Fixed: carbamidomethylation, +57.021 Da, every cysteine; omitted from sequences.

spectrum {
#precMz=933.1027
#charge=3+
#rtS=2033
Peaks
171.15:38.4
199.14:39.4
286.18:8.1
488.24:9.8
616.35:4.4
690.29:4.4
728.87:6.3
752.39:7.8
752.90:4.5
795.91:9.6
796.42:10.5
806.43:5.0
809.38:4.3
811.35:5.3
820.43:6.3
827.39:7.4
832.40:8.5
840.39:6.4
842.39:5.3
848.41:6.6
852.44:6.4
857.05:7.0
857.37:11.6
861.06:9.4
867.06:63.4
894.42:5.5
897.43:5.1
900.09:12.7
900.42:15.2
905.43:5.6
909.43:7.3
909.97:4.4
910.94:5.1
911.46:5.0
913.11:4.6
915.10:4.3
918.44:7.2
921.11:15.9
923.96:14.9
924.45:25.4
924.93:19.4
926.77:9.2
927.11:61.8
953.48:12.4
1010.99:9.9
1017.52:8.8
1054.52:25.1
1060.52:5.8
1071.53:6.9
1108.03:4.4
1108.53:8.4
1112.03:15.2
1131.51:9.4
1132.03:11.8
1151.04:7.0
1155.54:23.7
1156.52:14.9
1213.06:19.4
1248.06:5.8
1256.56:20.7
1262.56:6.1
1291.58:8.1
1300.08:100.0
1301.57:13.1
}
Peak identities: a2 at 171.15, b2 at 199.14, b3 at 286.18, b5 at 488.24, y6 at 616.35, b7 at 690.29, y14(2+) at 752.39, y15(2+) at 795.91, y15(2+) M+1 at 796.42, y16(2+) at 852.44, y25(3+) at 867.06, y17(2+) at 909.97, p-H2O(3+) at 927.11, y18(2+) at 953.48, y19(2+) at 1010.99, y20(2+) at 1054.52, y21(2+) at 1112.03, b22-NH3(2+) at 1131.51, y22(2+) at 1155.54, y23(2+) at 1213.06, y24-NH3(2+) at 1248.06, y24(2+) at 1256.56, b25(2+) at 1262.56, y25-NH3(2+) at 1291.58, y25(2+) at 1300.08
Match: VVSSDSDSDSDLSSSSLEDRLPSTGVR
How sure: 0.99
Other candidates: none
Elemental formula: C111H185N33O51 | Calculated monoisotopic mass: 2796.2897 Da | Matched intensity: 61% | Residues the ladder does not order: S14-L21, P22-G25, V26-R27

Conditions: Sample details: run type: standard. Ion dissociation was performed by HCD. The peptides are synthetic standards.